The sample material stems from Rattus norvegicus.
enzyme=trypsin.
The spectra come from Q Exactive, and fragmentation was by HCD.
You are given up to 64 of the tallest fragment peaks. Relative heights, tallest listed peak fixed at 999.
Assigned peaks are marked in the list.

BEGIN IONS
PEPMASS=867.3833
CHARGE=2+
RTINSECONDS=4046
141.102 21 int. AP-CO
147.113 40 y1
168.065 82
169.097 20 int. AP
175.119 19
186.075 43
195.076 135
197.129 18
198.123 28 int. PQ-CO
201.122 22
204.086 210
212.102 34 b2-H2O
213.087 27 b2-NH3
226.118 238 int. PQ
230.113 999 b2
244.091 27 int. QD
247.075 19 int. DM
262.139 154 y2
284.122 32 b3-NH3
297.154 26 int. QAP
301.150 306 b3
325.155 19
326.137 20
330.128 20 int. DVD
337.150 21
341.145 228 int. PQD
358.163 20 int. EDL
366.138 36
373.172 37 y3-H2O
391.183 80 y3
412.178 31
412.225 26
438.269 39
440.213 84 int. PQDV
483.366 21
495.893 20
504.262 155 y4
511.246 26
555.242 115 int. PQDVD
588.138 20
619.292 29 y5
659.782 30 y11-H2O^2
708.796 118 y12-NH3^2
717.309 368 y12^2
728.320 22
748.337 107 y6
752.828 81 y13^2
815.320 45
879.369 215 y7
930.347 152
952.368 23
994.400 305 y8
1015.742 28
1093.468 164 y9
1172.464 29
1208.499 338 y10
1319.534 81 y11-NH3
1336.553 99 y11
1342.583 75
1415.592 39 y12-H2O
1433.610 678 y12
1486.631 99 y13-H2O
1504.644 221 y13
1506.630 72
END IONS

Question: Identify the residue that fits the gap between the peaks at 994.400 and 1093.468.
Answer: The spacing of 99.068 matches valine (V), whose residue mass is 99.068.

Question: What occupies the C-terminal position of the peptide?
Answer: K, that is, lysine.

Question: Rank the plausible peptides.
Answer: TQAPQDVDMEDLEDK
Posterior probability: 99%
Other contenders: n/a

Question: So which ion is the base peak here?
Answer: The m/z 230.113 peak is b2, meaning the first 2 residues (TQ), charge 1+.

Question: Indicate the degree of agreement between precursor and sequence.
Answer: The m/z calculates to 867.3804, so the error is +3.4 ppm.

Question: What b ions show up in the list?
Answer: b2 and b3.

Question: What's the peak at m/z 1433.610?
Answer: m/z 1433.610 is assigned as y12, that is, the last 12 residues (PQDVDMEDLEDK), charge 1+.